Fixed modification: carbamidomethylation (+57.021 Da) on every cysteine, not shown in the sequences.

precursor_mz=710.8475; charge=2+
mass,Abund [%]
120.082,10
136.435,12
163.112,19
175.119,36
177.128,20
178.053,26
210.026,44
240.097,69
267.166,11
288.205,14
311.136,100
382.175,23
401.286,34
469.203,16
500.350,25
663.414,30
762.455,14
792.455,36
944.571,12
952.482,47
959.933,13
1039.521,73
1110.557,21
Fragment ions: 311.136 b3, 1039.521 y8, 240.097 b2, 952.482 y7, 175.119 y1, 792.455 y6, 401.286 y3, 663.414 y5, 500.350 y4, 382.175 b4, 1110.557 y9, 469.203 b5, 288.205 y2
Leading candidate: [Gln->pyro-Glu]-QQAASCEYVLLR (almost certain, 99%)
Modifications: cyclisation to pyroglutamate on the N-terminus
Calculated monoisotopic mass: 1419.6816 Da
Backbone bonds with an ion: 10 of 11
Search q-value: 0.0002
Neutral mass: 1419.680 Da
Order taken from the database: Q1-Q2

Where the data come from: Cleavage enzyme: trypsin. Note that the data were acquired on Q Exactive with HCD fragmentation.